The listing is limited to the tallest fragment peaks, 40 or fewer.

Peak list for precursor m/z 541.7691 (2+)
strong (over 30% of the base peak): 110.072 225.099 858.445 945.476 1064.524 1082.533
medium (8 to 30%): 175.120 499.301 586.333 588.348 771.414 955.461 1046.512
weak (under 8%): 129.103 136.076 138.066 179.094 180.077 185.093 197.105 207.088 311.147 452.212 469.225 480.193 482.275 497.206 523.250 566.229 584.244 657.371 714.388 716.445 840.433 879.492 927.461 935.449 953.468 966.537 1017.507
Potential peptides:
1. HSSNASPINR: 99%
Modified residues: none | Chemical formula: C43H71N17O16 | Error: -2.6 ppm | Bond coverage: 7 of 9 | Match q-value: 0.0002 | Precursor neutral mass: 1081.524 Da | Stretches of unproven order: P7-N9
Assignments:
110.072 → imm. H
175.120 → y1
185.093 → internal SP
197.105 → a2
207.088 → b2-H2O
225.099 → b2
482.275 → y4-NH3
499.301 → y4
566.229 → b6-H2O
584.244 → b6
586.333 → y5
657.371 → y6
771.414 → y7
840.433 → y8-H2O
858.445 → y8
927.461 → y9-H2O
945.476 → y9
1082.533 → p

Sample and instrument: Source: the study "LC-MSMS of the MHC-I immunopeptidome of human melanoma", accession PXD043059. The sample material stems from Homo sapiens. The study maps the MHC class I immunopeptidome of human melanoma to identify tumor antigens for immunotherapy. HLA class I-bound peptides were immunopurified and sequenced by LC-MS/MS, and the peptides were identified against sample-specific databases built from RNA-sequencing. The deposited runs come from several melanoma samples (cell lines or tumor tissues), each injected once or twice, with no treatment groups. The sample: extract: MHC class I immunoprecipitated peptides. There was no protease digestion in this experiment. Spectrometer: orbitrap.